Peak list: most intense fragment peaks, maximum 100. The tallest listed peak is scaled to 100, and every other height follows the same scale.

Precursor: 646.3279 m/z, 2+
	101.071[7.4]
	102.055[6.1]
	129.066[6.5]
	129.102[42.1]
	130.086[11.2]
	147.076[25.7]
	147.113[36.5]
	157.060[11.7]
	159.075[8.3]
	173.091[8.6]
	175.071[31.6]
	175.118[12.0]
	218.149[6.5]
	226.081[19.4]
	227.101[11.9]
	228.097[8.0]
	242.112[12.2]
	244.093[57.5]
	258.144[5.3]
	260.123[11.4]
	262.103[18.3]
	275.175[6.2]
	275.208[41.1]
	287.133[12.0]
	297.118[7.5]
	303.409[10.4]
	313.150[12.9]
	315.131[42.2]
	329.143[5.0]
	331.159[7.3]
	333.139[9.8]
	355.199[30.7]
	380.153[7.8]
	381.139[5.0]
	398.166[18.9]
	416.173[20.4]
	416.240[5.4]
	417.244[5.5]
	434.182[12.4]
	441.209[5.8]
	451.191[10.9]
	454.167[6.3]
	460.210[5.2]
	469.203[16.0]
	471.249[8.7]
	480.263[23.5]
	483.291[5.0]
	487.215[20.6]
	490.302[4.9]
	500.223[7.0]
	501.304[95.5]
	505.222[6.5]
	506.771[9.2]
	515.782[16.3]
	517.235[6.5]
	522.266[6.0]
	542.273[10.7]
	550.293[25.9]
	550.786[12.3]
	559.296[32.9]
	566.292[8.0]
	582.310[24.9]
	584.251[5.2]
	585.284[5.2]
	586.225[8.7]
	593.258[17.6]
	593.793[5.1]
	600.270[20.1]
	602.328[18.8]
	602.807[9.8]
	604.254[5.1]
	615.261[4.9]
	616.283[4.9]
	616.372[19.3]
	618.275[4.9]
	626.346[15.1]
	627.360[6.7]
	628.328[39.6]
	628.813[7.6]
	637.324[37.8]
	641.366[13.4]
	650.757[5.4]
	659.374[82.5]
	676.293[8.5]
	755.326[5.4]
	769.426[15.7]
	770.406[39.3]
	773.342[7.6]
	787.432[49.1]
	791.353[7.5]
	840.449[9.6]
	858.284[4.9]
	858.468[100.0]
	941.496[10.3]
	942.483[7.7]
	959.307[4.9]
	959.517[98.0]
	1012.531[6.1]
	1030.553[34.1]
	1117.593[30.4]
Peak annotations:
- 147.113: y1 +K
- 275.208: y2 +K
- 501.304: y4 +PE
- 659.374: y6 +GT
- 787.432: y7 +Q
- 858.468: y8 +A
- 959.517: y9 +T
- 480.263: y9^2+
- 1030.553: y10 +A
- 515.782: y10^2+
- 1117.593: y11 +S
- 559.296: y11^2+
- 602.807: y12^2+ +S
- 175.071: b2 +SS
- 262.103: b3 +S
- 333.139: b4 +A
- 505.222: b6 +TA
- 791.353: b9 +QGT
- 129.102: y1-H2O
- 130.086: y1-NH3
- 483.291: y4-H2O
- 641.366: y6-H2O
- 769.426: y7-H2O
- 770.406: y7-NH3
- 942.483: y9-NH3
- 506.771: y10-H2O^2+
- 550.293: y11-H2O^2+
- 550.786: y11-NH3^2+
- 157.060: b2-H2O
- 244.093: b3-H2O
- 315.131: b4-H2O
- 487.215: b6-H2O
- 773.342: b9-H2O
- 147.076: a2
- 637.324: precursor-H2O^2+
- 159.075: int SA
- 173.091: int AT
- 227.101: int PE
- 242.112: int SAT-H2O
- 258.144: int EK
- 260.123: int SAT
- 287.133: int QGT
- 331.159: int SATA
- 355.199: int PEK
- 101.071: immonium Q
- 102.055: immonium E
Leading candidate: SSSATAQGTPEKK
Assignment confidence: almost certain
Modified residues: none; Intensity explained: 70%; Bonds covered: 10 of 12; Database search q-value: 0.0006; Protein match: Protein FAM210A (FAM210A, Q96ND0); Position in protein: 97-109; Organism: Homo sapiens; Precursor neutral mass: 1290.641 Da; Peptide ends: one end was not made by the enzyme; Order not fixed by the main ion series: G8-T9, P10-E11

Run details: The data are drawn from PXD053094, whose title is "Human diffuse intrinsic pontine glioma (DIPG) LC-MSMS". Taxonomy: Homo sapiens. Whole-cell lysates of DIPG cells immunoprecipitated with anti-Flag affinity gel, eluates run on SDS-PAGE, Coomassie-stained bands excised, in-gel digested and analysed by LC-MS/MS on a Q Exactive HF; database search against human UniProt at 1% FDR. Conditions of this sample: material: anti-Flag immunoprecipitate from whole-cell lysate; extract: Flag affinity pull-down, SDS-PAGE gel bands. Enzymatic digestion was performed using trypsin. Instrument used: Q Exactive HF. Fragmentation used: HCD.